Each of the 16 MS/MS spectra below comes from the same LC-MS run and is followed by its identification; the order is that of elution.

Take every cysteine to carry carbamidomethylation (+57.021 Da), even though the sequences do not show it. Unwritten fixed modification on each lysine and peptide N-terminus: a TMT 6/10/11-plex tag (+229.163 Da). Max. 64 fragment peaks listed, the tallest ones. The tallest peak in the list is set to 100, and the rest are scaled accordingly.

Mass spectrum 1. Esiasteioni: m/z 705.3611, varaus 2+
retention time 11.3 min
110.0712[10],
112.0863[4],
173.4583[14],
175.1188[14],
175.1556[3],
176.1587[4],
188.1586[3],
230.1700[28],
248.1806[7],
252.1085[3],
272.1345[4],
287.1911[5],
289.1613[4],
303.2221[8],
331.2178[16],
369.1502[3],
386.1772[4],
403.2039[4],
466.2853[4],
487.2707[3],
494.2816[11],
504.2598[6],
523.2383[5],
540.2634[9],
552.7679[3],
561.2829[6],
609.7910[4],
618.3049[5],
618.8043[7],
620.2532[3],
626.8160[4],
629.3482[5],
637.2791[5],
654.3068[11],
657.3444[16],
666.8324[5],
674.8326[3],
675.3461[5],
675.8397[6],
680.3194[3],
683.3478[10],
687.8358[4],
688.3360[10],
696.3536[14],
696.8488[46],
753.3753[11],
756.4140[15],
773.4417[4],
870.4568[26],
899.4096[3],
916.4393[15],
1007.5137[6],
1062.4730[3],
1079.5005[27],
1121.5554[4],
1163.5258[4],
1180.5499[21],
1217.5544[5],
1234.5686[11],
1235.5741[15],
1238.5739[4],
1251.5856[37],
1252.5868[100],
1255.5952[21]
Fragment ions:
immonium H: 110.0712
immonium R-NH3: 112.0863
y1: 175.1188
intact tag: 230.1700
internal-NH: 252.1085
y2-NH3: 272.1345
y2: 289.1613
a1: 303.2221
b1: 331.2178
y3-NH3: 386.1772
y3: 403.2039
a2: 466.2853
b2: 494.2816
b6^2: 504.2598
y4-NH3: 523.2383
y4: 540.2634
b7-NH3^2: 552.7679
b7^2: 561.2829
b8-NH3^2: 609.7910
b8^2: 618.3049
b8^2 isotope: 618.8043
a3: 629.3482
y5-NH3: 637.2791
y5: 654.3068
b3: 657.3444
precursor-H2O^2: 696.3536
precursor-NH3^2: 696.8488
y6: 753.3753
b4: 756.4140
b5: 870.4568
y7-NH3: 899.4096
y7: 916.4393
b6: 1007.5137
y8-NH3: 1062.4730
y8: 1079.5005
b7: 1121.5554
ID: TYYVNHNNR (high)
PTMs: only the fixed ones
Elemental formula: C59[13C]4H93N18[15N]O18
Mass error: +1.8 ppm
Neutral mass: 1408.708 Da
Residues the ladder does not order: none

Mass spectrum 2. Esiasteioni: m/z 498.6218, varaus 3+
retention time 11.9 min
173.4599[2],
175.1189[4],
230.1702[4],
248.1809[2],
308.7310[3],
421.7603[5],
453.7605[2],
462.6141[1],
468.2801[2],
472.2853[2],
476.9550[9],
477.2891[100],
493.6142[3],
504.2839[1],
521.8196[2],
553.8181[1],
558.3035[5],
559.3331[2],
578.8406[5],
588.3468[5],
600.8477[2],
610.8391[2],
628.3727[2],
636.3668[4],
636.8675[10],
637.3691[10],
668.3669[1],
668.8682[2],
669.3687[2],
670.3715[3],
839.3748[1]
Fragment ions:
y1: 175.1189
intact tag: 230.1702
b4^2: 453.7605
precursor-CH4SO^3: 477.2891
b5^2: 504.2839
b6^2: 553.8181
y8^2: 559.3331
y5: 588.3468
b7^2: 610.8391
ID: M(ox)KGDTVNVR (fairly high)
PTMs: oxidation on M1
Elemental formula: C57[13C]8H114N16[15N]2O19S
Mass error: -0.1 ppm
Neutral mass: 1492.844 Da
Residues the ladder does not order: K2-D4

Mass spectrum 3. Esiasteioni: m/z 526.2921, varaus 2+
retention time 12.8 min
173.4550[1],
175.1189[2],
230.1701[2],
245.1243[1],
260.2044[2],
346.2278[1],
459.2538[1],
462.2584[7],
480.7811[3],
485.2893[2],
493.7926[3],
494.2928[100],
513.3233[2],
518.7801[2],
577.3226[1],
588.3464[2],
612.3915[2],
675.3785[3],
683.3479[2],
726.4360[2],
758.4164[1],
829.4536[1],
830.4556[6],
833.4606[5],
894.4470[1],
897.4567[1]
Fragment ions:
y1: 175.1189
intact tag: 230.1701
y2-NH3: 245.1243
precursor-CH4SO^2: 494.2928
b3-CH4SO: 513.3233
b3: 577.3226
y5: 588.3464
b4-CH4SO: 612.3915
y6: 675.3785
b5-CH4SO: 726.4360
ID: M(ox)SLVNSR (fairly high)
PTMs: oxidation on M1
Elemental formula: C40[13C]4H79N12[15N]O14S
Mass error: +0.2 ppm
Neutral mass: 1050.570 Da
Residues the ladder does not order: V4-S6

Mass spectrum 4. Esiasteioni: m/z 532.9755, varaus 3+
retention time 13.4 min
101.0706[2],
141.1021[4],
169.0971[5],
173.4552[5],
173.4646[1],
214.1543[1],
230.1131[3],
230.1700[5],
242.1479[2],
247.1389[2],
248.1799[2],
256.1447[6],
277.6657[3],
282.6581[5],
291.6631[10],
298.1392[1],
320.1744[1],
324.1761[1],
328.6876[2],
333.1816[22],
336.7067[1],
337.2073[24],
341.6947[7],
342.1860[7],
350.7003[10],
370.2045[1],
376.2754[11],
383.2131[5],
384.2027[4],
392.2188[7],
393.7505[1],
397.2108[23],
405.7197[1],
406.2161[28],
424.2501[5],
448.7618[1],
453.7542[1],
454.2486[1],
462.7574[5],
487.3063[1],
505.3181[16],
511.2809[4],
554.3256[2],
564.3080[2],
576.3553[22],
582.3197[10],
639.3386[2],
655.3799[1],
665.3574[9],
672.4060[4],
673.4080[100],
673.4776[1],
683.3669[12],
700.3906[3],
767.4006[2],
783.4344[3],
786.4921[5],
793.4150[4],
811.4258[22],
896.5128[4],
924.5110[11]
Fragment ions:
immonium Q: 101.0706
internal-PA-CO: 141.1021
internal-PA: 169.0971
internal-QL-CO: 214.1543
internal-TQ: 230.1131
intact tag: 230.1700
internal-QL: 242.1479
b3-H2O^2: 247.1389
b3^2: 256.1447
b4-H2O^2: 282.6581
b4^2: 291.6631
internal-PAE: 298.1392
b5-H2O^2: 333.1816
y4^2: 337.2073
b5^2: 342.1860
y1: 376.2754
y5^2: 393.7505
b6-H2O^2: 397.2108
b6^2: 406.2161
b2: 424.2501
b7-H2O^2: 453.7542
b7-NH3^2: 454.2486
b7^2: 462.7574
y2-H2O: 487.3063
y2: 505.3181
b3: 511.2809
a4: 554.3256
b4-H2O: 564.3080
y3: 576.3553
b4: 582.3197
b5-H2O: 665.3574
y4: 673.4080
b5: 683.3669
a6: 783.4344
y5: 786.4921
b6-H2O: 793.4150
b6: 811.4258
a7: 896.5128
b7: 924.5110
ID: GHSATQLPAEK (high)
PTMs: only the fixed ones
Elemental formula: C64[13C]8H119N17[15N]2O21
Mass error: +0.6 ppm
Neutral mass: 1595.905 Da
Residues the ladder does not order: G1-H2

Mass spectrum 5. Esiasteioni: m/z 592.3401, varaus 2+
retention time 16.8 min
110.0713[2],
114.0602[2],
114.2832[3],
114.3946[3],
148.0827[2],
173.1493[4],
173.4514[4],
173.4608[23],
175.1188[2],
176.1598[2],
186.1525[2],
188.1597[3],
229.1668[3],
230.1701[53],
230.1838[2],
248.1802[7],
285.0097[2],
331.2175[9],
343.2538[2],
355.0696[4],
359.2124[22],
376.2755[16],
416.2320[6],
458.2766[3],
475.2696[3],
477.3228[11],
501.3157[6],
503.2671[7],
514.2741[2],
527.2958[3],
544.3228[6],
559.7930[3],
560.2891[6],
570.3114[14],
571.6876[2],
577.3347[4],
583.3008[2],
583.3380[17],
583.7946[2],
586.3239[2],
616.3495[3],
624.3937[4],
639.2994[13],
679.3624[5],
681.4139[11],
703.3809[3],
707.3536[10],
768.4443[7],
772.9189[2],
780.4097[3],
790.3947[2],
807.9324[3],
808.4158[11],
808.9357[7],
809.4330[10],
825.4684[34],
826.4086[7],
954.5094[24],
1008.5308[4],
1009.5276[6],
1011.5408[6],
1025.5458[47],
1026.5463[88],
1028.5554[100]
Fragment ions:
intact tag: 230.1701
a1: 331.2175
b1: 359.2124
y1: 376.2755
b2: 416.2320
a3: 475.2696
y2: 477.3228
b3: 503.2671
b4: 560.2891
precursor-H2O^2: 583.3380
y3: 624.3937
a5: 679.3624
y4: 681.4139
b5: 707.3536
y5: 768.4443
b6-H2O: 790.3947
y6: 825.4684
ID: EGSGFTK (high)
PTMs: only the fixed ones
Elemental formula: C47[13C]8H88N10[15N]2O16
Mass error: +0.5 ppm
Neutral mass: 1182.666 Da
Residues the ladder does not order: none

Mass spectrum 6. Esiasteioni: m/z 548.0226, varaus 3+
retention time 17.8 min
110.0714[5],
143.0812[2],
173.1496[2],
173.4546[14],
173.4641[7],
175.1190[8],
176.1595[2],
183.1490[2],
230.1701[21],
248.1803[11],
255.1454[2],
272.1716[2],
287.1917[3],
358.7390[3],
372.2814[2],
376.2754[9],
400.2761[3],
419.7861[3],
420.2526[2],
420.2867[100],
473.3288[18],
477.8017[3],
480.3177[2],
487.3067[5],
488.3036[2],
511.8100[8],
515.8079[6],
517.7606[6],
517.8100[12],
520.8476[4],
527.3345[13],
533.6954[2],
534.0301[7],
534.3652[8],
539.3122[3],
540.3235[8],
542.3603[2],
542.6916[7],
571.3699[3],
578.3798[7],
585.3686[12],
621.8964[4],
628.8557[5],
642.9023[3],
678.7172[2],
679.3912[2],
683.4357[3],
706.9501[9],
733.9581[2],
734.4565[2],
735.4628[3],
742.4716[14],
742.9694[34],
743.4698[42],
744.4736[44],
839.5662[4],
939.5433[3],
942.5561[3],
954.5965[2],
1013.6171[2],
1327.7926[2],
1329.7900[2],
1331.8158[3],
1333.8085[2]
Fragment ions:
intact tag: 230.1701
b1: 287.1917
a2: 372.2814
y1: 376.2754
b2: 400.2761
y2: 473.3288
y4^2: 480.3177
b3: 487.3067
b6^2: 520.8476
y6^2: 578.3798
b7^2: 585.3686
y7^2: 621.8964
b5: 683.4357
ID: GLSPVKEPK (fairly high)
PTMs: only the fixed ones
Elemental formula: C67[13C]12H135N14[15N]3O19
Mass error: +1.6 ppm
Neutral mass: 1641.046 Da
Residues the ladder does not order: P4-V5

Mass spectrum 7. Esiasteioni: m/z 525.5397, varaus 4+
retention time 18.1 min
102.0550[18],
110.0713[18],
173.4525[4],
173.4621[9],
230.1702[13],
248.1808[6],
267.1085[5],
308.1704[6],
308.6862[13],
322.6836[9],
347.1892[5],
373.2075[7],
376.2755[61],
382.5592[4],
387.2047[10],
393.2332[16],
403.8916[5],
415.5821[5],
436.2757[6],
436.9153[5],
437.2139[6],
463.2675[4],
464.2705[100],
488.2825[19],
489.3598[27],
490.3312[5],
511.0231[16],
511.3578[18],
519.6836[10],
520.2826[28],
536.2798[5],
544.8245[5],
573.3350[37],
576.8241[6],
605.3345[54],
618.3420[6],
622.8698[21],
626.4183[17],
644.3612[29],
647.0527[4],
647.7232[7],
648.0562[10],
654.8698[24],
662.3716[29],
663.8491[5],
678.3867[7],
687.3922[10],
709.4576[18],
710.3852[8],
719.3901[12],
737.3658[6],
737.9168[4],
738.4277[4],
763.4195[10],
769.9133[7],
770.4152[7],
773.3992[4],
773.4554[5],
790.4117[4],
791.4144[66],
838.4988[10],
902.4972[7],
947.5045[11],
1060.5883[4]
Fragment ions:
immonium E: 102.0550
immonium H: 110.0713
intact tag: 230.1702
internal-HE: 267.1085
internal-GLH: 308.1704
y6^3: 347.1892
y1: 376.2755
b1: 393.2332
y8^3: 403.8916
a2: 436.2757
y9^3: 436.9153
internal-GLHE: 437.2139
b2: 464.2705
y6-CH4SO^2: 488.2825
y2: 489.3598
y6^2: 520.2826
y7-CH4SO^2: 544.8245
y8-CH4SO^2: 573.3350
y7^2: 576.8241
y8^2: 605.3345
y9-CH4SO^2: 622.8698
y3: 626.4183
b4-H2O: 644.3612
y9^2: 654.8698
b4: 662.3716
b10^2: 663.8491
y10-CH4SO^2: 687.3922
y4-CH4SO: 709.4576
y10-H2O^2: 710.3852
y10^2: 719.3901
b11^2: 737.3658
y11-CH4SO^2: 737.9168
a5: 763.4195
y11^2: 769.9133
y11^2 isotope: 770.4152
b5-H2O: 773.3992
y4: 773.4554
b5: 791.4144
y5-CH4SO: 838.4988
y5: 902.4972
b7: 947.5045
b8: 1060.5883
ID: YAPTEVGLHEM(ox)HIK (high)
PTMs: oxidation on M11
Elemental formula: C89[13C]8H153N21[15N]2O26S
Mass error: +0.5 ppm
Neutral mass: 2098.130 Da
Residues the ladder does not order: none

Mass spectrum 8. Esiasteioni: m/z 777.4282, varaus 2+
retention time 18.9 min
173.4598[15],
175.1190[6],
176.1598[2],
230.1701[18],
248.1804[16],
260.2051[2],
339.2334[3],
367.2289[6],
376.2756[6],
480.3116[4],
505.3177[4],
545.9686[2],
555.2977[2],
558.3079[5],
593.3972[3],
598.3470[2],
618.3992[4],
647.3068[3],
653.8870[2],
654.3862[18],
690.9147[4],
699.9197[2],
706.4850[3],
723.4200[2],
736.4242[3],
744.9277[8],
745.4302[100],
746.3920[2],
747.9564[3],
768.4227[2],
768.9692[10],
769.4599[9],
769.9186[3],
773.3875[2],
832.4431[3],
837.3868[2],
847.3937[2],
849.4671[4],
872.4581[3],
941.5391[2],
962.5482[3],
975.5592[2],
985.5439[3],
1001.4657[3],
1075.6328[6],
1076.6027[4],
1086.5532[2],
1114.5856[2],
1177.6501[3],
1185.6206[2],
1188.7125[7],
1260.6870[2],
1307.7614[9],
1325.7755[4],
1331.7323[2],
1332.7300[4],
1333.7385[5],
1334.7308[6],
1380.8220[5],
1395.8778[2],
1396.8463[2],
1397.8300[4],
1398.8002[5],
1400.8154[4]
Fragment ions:
intact tag: 230.1701
y1: 376.2756
y2: 505.3177
y3: 618.3992
precursor-CH4SO^2: 745.4302
precursor-H2O^2: 768.4227
b5-CH4SO: 773.3875
b5: 837.3868
b6-CH4SO: 872.4581
y6: 975.5592
b7-CH4SO: 985.5439
y7: 1076.6027
b8-CH4SO: 1114.5856
y8: 1177.6501
ID: M(ox)TTEEVIEK (fairly high)
PTMs: oxidation on M1
Elemental formula: C61[13C]8H118N12[15N]2O23S
Mass error: -0.4 ppm
Neutral mass: 1552.842 Da
Residues the ladder does not order: none

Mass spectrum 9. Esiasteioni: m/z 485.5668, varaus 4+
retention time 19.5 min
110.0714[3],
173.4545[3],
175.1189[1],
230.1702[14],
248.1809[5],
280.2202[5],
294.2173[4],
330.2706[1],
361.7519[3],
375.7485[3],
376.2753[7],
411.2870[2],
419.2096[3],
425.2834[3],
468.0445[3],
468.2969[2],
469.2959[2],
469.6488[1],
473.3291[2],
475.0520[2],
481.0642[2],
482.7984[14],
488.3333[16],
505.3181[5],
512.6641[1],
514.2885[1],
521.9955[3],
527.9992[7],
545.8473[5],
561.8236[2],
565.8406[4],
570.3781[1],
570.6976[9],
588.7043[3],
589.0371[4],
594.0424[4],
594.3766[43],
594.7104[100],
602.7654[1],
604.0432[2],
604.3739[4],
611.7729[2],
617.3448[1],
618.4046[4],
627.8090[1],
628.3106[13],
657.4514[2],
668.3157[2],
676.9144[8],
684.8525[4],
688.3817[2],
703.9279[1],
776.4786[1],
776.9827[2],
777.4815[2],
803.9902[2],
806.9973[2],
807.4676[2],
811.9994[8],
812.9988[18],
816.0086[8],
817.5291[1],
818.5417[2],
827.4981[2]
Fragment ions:
intact tag: 230.1702
b1^2: 294.2173
b2^2: 375.7485
y1: 376.2753
b3^2: 425.2834
precursor-H2O^4: 481.0642
b4^2: 482.7984
y4^2: 488.3333
y2: 505.3181
b7^3: 521.9955
y5^2: 545.8473
y3: 618.4046
y7^2: 676.9144
ID: KYVDKLEK (high)
PTMs: only the fixed ones
Elemental formula: C79[13C]16H159N15[15N]4O22
Mass error: +2.9 ppm
Neutral mass: 1938.238 Da
Residues the ladder does not order: none

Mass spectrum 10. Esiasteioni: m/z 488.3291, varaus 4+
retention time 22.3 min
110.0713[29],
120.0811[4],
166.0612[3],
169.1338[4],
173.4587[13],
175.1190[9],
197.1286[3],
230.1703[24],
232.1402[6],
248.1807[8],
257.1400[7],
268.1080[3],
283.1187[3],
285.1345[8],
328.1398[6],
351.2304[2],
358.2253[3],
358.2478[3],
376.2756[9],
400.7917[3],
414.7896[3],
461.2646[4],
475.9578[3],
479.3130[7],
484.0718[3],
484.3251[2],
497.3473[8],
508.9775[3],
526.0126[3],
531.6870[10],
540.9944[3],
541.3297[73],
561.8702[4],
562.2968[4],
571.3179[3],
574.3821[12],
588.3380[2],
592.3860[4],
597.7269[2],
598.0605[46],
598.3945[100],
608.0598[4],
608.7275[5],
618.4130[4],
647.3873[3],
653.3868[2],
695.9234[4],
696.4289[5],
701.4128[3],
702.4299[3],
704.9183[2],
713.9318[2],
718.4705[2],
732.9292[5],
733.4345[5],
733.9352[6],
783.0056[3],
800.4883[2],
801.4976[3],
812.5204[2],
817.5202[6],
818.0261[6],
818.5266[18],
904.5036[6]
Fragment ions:
immonium F: 120.0811
intact tag: 230.1703
b1: 358.2253
b2^2: 358.2478
y1: 376.2756
b3^2: 414.7896
b4^2: 479.3130
precursor-NH3^4: 484.0718
precursor-NH3^4 isotope: 484.3251
y4^2: 497.3473
y7^3: 531.6870
y5^2: 561.8702
y6^2: 618.4130
ID: QKLEFLKK (fairly high)
PTMs: only the fixed ones
Elemental formula: C81[13C]16H164N16[15N]4O20
Mass error: +1.2 ppm
Neutral mass: 1949.287 Da
Residues the ladder does not order: F5-K7

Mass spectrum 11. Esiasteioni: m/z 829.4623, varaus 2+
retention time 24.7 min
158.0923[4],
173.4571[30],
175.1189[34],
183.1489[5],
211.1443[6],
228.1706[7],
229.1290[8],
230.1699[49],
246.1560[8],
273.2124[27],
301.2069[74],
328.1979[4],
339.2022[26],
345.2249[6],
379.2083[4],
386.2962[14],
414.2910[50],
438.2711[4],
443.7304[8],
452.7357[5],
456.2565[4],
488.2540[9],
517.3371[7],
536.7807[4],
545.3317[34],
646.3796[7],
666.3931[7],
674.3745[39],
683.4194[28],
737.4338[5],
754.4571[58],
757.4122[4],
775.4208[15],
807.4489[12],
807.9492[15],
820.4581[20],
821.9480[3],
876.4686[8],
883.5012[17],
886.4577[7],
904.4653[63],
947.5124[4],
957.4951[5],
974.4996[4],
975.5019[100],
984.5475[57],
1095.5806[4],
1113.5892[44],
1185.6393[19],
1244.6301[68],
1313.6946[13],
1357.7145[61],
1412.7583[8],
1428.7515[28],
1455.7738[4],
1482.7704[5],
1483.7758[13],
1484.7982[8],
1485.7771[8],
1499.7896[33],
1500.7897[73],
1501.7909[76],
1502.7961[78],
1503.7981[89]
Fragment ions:
y1-NH3: 158.0923
y1: 175.1189
internal-PL-CO: 183.1489
internal-PL: 211.1443
y2-NH3: 229.1290
intact tag: 230.1699
y2: 246.1560
a1: 273.2124
b1: 301.2069
y3-NH3: 328.1979
internal-PLQ: 339.2022
y3: 345.2249
a2: 386.2962
b2: 414.2910
internal-PLQV: 438.2711
y4-NH3: 456.2565
a3: 517.3371
b3: 545.3317
a4: 646.3796
y6-NH3: 666.3931
b4: 674.3745
y6: 683.4194
y7-NH3: 737.4338
y7: 754.4571
b5-H2O: 757.4122
b5: 775.4208
precursor-H2O^2: 820.4581
a6: 876.4686
y8: 883.5012
b6-H2O: 886.4577
b6: 904.4653
a7: 947.5124
b7-H2O: 957.4951
b7: 975.5019
y9: 984.5475
y10-H2O: 1095.5806
y10: 1113.5892
b9: 1185.6393
y11: 1244.6301
b10: 1313.6946
y12: 1357.7145
b11: 1412.7583
ID: ALMETEAPLQVAR (high)
PTMs: only the fixed ones
Elemental formula: C69[13C]4H125N18[15N]O22S
Mass error: +1.7 ppm
Neutral mass: 1656.910 Da
Residues the ladder does not order: P8-L9

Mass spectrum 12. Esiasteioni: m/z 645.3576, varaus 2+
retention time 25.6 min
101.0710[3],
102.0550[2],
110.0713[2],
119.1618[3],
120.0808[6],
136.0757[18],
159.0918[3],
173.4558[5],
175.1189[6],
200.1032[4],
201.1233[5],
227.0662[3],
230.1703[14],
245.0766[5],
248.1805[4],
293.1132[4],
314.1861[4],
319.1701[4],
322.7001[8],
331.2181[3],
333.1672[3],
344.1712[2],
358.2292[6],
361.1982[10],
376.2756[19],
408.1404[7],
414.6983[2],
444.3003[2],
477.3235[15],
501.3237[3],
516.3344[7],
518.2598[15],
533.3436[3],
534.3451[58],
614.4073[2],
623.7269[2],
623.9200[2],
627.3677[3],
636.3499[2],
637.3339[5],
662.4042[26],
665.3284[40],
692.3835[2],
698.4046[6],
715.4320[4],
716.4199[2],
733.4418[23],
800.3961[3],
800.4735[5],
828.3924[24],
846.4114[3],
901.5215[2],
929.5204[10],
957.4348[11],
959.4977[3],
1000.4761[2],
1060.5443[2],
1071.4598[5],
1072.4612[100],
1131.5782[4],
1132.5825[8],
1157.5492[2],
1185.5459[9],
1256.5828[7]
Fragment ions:
immonium E: 102.0550
immonium W: 159.0918
y1: 175.1189
intact tag: 230.1703
b1: 331.2181
y2-NH3: 344.1712
y2: 361.1982
b2: 444.3003
b3: 501.3237
b4: 614.4073
precursor-H2O^2: 636.3499
b6: 800.4735
y7-H2O: 828.3924
y7: 846.4114
a7: 901.5215
b7: 929.5204
y8: 959.4977
ID: TLGLGEEWR (fairly high)
PTMs: only the fixed ones
Elemental formula: C55[13C]4H93N14[15N]O17
Mass error: +2.2 ppm
Neutral mass: 1288.701 Da
Residues the ladder does not order: G5-E6

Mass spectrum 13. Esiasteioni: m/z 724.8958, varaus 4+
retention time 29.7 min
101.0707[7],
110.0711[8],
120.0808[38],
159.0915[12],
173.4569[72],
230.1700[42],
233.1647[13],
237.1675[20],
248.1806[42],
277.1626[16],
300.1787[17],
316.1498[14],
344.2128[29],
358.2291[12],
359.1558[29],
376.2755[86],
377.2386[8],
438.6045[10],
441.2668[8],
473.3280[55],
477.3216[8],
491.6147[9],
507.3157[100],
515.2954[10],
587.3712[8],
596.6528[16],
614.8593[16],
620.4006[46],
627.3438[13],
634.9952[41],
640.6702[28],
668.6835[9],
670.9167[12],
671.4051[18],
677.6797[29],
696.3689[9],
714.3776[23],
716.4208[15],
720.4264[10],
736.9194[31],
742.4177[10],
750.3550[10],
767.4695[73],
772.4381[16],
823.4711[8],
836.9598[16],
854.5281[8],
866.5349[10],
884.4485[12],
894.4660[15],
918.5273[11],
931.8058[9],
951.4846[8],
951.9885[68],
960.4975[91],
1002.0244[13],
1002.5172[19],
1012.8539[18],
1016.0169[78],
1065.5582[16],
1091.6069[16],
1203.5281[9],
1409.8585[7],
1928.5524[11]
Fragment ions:
immonium Q: 101.0707
immonium H: 110.0711
immonium F: 120.0808
intact tag: 230.1700
y1: 376.2755
b1: 377.2386
b8^3: 491.6147
y2: 507.3157
b9^3: 515.2954
b11^3: 596.6528
b6^2: 614.8593
y3: 620.4006
b12^3: 634.9952
b7^2: 671.4051
b13^3: 677.6797
b8^2: 736.9194
y4: 767.4695
b9^2: 772.4381
b10^2: 836.9598
y5: 866.5349
b11^2: 894.4660
b12^2: 951.9885
b13^2: 1016.0169
b14^2: 1065.5582
y7-H2O: 1091.6069
ID: FVHEKEIMAEDDQVFLMK (high)
PTMs: only the fixed ones
Elemental formula: C123[13C]12H213N26[15N]3O36S2
Mass error: +2.0 ppm
Neutral mass: 2895.554 Da
Residues the ladder does not order: V2-E6

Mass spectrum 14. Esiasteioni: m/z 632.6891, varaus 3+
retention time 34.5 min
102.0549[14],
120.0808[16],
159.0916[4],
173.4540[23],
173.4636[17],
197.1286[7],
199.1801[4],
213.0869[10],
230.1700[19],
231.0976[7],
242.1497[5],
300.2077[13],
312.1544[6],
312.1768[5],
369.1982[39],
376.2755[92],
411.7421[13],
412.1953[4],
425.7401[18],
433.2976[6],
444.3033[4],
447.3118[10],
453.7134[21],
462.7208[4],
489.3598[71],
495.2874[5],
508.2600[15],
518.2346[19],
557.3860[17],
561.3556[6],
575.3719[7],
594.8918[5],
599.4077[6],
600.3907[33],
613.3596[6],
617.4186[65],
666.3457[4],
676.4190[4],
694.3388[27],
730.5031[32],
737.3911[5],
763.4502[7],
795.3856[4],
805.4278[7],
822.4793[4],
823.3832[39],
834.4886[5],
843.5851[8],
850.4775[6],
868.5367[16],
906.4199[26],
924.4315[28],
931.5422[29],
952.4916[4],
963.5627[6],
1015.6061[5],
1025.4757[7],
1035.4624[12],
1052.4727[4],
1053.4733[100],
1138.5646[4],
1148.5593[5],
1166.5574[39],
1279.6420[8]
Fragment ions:
immonium E: 102.0549
immonium W: 159.0916
internal-ET-H2O: 213.0869
intact tag: 230.1700
internal-ET: 231.0976
internal-LQ: 242.1497
y1: 376.2755
y2: 489.3598
b2: 508.2600
y3-H2O: 599.4077
y3-NH3: 600.3907
y3: 617.4186
a3: 666.3457
b3: 694.3388
y4: 730.5031
a4: 795.3856
b4: 823.3832
y5: 843.5851
b5-H2O: 906.4199
b5: 924.4315
a6: 1025.4757
b6-H2O: 1035.4624
b6: 1053.4733
a7: 1138.5646
b7: 1166.5574
b8: 1279.6420
ID: DYWETELLQLK (high)
PTMs: only the fixed ones
Elemental formula: C83[13C]8H140N16[15N]2O25
Mass error: +0.5 ppm
Neutral mass: 1895.045 Da
Residues the ladder does not order: D1-Y2
Another precursor seems to contribute: GAHQNIIPASTGAAK [z=3] - y2 447.3118, b3 495.2874, y4 575.3719, y5 676.4190, b5 737.3911, y6 763.4502, y7 834.4886, b6 850.4775, y8 931.5422, b7 963.5627

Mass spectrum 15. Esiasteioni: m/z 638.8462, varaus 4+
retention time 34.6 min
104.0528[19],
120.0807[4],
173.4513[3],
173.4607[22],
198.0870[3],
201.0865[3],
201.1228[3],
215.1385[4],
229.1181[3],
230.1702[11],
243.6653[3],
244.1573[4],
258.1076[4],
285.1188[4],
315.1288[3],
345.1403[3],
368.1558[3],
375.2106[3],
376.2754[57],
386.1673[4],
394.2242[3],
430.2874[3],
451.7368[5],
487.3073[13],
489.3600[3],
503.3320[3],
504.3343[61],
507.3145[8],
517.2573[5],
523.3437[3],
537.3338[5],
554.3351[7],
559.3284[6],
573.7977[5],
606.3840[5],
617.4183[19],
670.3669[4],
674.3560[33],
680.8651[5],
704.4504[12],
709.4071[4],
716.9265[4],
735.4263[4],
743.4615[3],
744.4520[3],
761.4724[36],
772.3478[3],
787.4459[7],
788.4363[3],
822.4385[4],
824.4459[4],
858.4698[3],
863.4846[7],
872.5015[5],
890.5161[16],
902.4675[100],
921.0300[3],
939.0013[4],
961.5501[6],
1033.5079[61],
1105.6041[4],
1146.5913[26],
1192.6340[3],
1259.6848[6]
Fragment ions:
immonium M: 104.0528
internal-AE: 201.0865
internal-SL: 201.1228
internal-LT: 215.1385
internal-DI: 229.1181
intact tag: 230.1702
y2-NH3^2: 244.1573
internal-AEG: 258.1076
internal-GSAE: 345.1403
y1: 376.2754
b2: 430.2874
y2-NH3: 487.3073
y2: 504.3343
b3: 559.3284
y3: 617.4183
b4: 674.3560
y4: 704.4504
y5-H2O: 743.4615
y5-NH3: 744.4520
y5: 761.4724
b5: 787.4459
y6-H2O: 872.5015
y6: 890.5161
b6: 902.4675
y7: 961.5501
b7: 1033.5079
y9: 1105.6041
b8: 1146.5913
y10: 1192.6340
b9: 1259.6848
ID: SLEDIDMLLTSGSAEGSLQK (high)
PTMs: only the fixed ones
Elemental formula: C103[13C]8H188N24[15N]2O39S
Mass error: +3.9 ppm
Neutral mass: 2551.356 Da
Residues the ladder does not order: S1-L2, G12-S13

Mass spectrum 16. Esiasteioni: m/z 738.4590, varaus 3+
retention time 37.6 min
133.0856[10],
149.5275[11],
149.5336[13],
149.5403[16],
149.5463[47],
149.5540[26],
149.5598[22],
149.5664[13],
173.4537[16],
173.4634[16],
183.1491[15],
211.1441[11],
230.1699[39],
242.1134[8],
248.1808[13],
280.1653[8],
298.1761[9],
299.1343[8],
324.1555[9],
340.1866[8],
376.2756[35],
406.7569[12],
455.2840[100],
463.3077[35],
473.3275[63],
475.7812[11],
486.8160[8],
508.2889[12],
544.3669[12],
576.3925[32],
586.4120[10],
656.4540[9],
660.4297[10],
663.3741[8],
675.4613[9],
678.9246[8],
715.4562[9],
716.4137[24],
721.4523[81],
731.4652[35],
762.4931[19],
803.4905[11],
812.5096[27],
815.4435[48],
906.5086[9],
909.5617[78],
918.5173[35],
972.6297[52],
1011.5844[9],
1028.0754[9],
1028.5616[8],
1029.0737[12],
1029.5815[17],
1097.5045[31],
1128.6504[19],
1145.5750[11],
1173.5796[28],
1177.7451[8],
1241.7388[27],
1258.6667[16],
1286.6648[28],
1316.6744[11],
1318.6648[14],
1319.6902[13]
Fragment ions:
intact tag: 230.1699
internal-PLS-H2O: 280.1653
internal-PLS: 298.1761
y1: 376.2756
y2: 463.3077
y7^2: 486.8160
y3: 576.3925
b4: 656.4540
y4: 675.4613
y5: 762.4931
b5: 803.4905
b6: 918.5173
y7: 972.6297
b8: 1128.6504
b9-CH4SO: 1177.7451
b9: 1241.7388
ID: LLSLM(ox)DPLLPLSVLSK (high)
PTMs: oxidation on M5
Elemental formula: C97[13C]8H183N19[15N]2O27S
Mass error: +1.3 ppm
Neutral mass: 2212.355 Da
Residues the ladder does not order: L1-L4, P7-L8, P10-L11

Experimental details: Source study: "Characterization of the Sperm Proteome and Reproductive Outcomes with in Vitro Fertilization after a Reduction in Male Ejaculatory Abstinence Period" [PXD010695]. Material from Homo sapiens was analysed. The sample: material: sperm from semen; clinical group: normal. Protease used: trypsin. Fragment spectra were generated by HCD and measured on Orbitrap Fusion.